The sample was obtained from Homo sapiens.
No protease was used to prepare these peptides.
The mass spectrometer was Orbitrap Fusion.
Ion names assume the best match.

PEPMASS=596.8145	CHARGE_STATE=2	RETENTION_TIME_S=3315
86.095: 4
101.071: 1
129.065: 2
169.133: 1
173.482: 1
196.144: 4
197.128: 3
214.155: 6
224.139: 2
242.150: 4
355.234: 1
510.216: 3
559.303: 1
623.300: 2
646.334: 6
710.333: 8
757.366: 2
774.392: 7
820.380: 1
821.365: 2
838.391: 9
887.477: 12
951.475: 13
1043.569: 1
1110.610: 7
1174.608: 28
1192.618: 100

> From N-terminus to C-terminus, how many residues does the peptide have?
Peptide length = 10 residues.

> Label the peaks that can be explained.
510.216 (y4), 623.300 (y5 +I), 710.333 (y6 +S), 838.391 (y7 +Q), 951.475 (y8 +I), 242.150 (b2 +QI), 355.234 (b3 +I), 1043.569 (b9), 559.303 (y5-CH4SO), 646.334 (y6-CH4SO), 774.392 (y7-CH4SO), 820.380 (y7-H2O), 821.365 (y7-NH3), 887.477 (y8-CH4SO), 224.139 (b2-H2O), 101.071 (a1), 214.155 (a2), 1192.618 (parent), 86.095 (imm. L/I)

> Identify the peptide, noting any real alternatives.
QIIQSIRM[Oxidation]GM
Reliability: 95%
Other contenders: QIIQSIRMGM[Oxidation] (confidence 5%)
Positional isomers that this scan does not fully resolve.

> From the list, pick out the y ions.
y4, y5, y6, y7 and y8.

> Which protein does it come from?
Stress-associated endoplasmic reticulum protein 1 (SERP1, Q9Y6X1), residues 57 to 66; number of other genes with the same peptide: 1.

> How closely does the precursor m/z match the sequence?
Taking 596.8125 as the calculated m/z, the error equals +3.4 ppm.

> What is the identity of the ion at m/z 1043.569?
mz=1043.569; ion=b9; description=the first 9 residues (QIIQSIRMG), charge 1+